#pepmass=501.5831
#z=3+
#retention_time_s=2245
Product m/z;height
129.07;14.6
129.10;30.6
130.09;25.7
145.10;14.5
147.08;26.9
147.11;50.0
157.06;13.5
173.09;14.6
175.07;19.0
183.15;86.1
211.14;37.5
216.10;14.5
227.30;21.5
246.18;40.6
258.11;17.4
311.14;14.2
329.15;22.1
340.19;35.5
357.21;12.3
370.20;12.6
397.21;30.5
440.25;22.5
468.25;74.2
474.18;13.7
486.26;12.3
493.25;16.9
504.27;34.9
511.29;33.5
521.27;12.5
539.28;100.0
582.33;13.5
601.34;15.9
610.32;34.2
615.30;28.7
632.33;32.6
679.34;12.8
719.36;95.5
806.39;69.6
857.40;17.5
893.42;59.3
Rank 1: PIEGAAASSSQEEVK
Reliability: 99%
PTMs: none
Elemental formula: C62H103N17O26
Monoisotopic mass: 1501.7260 Da
Mass error: +1.0 ppm
Matched intensity: 90%
Bond coverage: 12 of 14
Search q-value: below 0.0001
Precursor neutral mass: 1501.727 Da
Order taken from the database: P1-I2
Matched peaks: int. GA 129.07; y1-H2O 129.10; y1-NH3 130.09; int. SS-CO 147.08; y1 147.11; int. SS-H2O 157.06; int. SS 175.07; a2 183.15; b2 211.14; int. SQ 216.10; y2 246.18; int. QE 258.11; int. EGAA 329.15; b3 340.19; y3-H2O 357.21; b4 397.21; a5 440.25; b5 468.25; int. SQEE 474.18; y4-H2O 486.26; y4 504.27; a6 511.29; b6-H2O 521.27; b6 539.28; a7 582.33; b7 610.32; y5-NH3 615.30; y5 632.33; b8-H2O 679.34; y6 719.36; y7 806.39; y8 893.42

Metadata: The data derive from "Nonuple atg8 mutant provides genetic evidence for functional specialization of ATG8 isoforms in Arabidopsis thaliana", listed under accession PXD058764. The sample was taken from Arabidopsis thaliana. The sample: strain: Col-0; material: seedlings, 7-day-old; extract: streptavidin pull-down of biotinylated proteins, on-bead trypsin digest. Protein digestion was performed with trypsin. MS instrument: Orbitrap Exploris 480 | fragmentation: HCD.